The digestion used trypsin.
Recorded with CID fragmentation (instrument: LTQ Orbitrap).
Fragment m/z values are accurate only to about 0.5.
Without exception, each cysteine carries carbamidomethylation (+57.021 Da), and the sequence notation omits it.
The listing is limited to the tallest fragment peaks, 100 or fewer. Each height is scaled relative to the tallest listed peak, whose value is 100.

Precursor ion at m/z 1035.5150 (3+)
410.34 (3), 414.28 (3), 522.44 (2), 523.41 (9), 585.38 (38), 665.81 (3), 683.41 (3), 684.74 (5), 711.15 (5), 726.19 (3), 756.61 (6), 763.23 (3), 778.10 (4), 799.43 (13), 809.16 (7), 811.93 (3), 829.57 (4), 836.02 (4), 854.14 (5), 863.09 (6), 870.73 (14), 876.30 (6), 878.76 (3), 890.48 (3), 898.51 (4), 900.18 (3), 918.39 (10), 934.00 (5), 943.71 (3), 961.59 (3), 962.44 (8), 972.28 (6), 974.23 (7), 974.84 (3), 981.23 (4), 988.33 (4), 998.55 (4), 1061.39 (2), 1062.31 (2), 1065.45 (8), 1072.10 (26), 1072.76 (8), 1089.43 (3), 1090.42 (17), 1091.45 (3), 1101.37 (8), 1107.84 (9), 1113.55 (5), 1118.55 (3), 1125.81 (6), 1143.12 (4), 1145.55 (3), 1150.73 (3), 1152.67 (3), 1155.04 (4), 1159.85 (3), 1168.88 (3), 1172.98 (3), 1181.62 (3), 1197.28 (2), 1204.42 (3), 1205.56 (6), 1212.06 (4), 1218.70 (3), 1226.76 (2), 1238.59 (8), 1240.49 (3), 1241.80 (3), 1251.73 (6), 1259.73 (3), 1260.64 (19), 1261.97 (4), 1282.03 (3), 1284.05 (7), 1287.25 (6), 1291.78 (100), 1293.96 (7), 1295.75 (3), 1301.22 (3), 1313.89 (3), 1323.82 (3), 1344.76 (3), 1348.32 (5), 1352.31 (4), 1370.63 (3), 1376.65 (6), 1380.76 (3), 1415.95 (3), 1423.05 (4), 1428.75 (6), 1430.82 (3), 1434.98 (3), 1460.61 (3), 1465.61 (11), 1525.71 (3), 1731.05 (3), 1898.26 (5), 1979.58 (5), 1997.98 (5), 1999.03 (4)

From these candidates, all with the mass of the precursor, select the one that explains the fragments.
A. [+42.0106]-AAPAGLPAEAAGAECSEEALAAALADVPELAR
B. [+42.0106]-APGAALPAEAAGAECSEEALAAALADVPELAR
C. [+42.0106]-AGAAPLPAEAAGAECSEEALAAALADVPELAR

Choice A ([+42.0106]-AAPAGLPAEAAGAECSEEALAAALADVPELAR). Matched fragment ions of the b and y series: 20 for A, 18 for B and 18 for C.

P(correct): 0.98
Peak annotations: b5 = 410.34 | b6 = 523.41 | y5 = 585.38 | y7 = 799.43 | y8 = 870.73 | b19++ = 898.51 | y18++ = 943.71 | b11 = 962.44 | y21++ = 1072.10 | b13 = 1090.42 | b13 isotope = 1091.45 | y22++ = 1107.84 | y23++ = 1143.12 | b27++ = 1260.64 | y26++ = 1291.78 | y27++ = 1348.32 | y28++ = 1376.65 | y14 = 1380.76 | b31++ = 1465.61